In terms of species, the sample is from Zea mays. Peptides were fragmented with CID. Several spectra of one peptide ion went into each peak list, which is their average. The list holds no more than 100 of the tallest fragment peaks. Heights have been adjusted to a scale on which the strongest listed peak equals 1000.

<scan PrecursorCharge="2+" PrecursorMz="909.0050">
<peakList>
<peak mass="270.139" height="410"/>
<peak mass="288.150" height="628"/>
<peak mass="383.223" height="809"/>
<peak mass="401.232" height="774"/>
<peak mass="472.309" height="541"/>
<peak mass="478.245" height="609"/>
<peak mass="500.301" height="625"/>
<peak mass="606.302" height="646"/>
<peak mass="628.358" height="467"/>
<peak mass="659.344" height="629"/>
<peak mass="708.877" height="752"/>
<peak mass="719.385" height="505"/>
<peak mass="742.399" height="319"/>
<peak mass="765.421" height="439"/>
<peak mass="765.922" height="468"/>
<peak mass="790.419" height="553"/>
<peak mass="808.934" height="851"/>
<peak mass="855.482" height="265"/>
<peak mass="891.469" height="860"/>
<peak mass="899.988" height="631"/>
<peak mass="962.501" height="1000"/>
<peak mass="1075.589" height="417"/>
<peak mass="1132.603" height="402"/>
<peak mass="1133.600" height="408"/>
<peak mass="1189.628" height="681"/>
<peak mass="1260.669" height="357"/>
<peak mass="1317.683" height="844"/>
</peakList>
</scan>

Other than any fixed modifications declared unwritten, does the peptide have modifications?
Nope.

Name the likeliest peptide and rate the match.
* SLSLVGAGGIATAIQHHGK, very high, 99%

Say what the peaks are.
[(270.139, "b(3)-18"), (288.150, "b(3)"), (383.223, "b(4)-18"), (401.232, "b(4)"), (472.309, "a(5)"), (478.245, "y(4)"), (500.301, "b(5)"), (606.302, "y(5)"), (628.358, "b(7)"), (659.344, "y(14)(2+)"), (708.877, "y(15)(2+)"), (719.385, "y(6)"), (742.399, "b(9)"), (765.421, "y(16)(2+)"), (765.922, "y(16)(2+) iso1"), (790.419, "y(7)"), (808.934, "y(17)(2+)"), (855.482, "b(10)"), (891.469, "y(8)"), (899.988, "p-18(2+)"), (962.501, "y(9)"), (1075.589, "y(10)"), (1132.603, "y(11)"), (1133.600, "y(11) iso1"), (1189.628, "y(12)"), (1260.669, "y(13)"), (1317.683, "y(14)")]

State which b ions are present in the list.
b3, b4, b5, b7, b9 and b10.

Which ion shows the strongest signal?
The identity of the m/z 962.501 peak is y(9): the last 9 residues (ATAIQHHGK), charge 1+.

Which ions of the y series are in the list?
y4, y5, y6, y7, y8, y9, y10, y11, y12, y13, y14, y15, y16 and y17.

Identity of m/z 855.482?
The peak at m/z 855.482 is the ion b(10), which here means the first 10 residues (SLSLVGAGGI), charge 1+.